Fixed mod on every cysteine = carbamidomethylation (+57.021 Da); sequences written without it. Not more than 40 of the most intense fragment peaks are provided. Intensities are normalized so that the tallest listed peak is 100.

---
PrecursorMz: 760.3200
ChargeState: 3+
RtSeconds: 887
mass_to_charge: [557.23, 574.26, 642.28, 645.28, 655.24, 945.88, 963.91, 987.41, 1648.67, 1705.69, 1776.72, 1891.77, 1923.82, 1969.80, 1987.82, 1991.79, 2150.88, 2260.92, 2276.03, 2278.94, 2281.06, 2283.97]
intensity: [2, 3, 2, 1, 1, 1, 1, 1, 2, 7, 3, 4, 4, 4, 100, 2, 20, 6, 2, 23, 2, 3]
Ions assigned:
- y5+, 645.28
- y13+, 1648.67
- y14+, 1705.69
- y15+, 1776.72
- y16++, 945.88
- y17+, 1987.82
- y18+, 2150.88
- b6+, 574.26
- y17-CH4SO+, 1923.82
- y17-H2O+, 1969.80
- b6-NH3+, 557.23
- precursor+, 2278.94
Best candidate: GAYPNAGPIEWDSEM(ox)HGM(ox)ER - 90%
Modifications: oxidation on M15 and oxidation on M18
Molecular formula: C96H139N27O34S2
Calculated monoisotopic mass: 2277.9419 Da
Backbone bonds with an ion: 7 of 19
Protein match: Uncharacterized protein (Amuc_1409, B2UKV9)
Residues: 39-58
Organism: Akkermansia muciniphila
Residues whose order the peaks leave open: G1-A2, P8-M15, H16-R20

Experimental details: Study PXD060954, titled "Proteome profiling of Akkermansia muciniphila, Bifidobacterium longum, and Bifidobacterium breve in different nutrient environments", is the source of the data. Taxonomy: Akkermansia muciniphila ATCC BAA-835. Protease: trypsin. Which instrument? timsTOF Pro.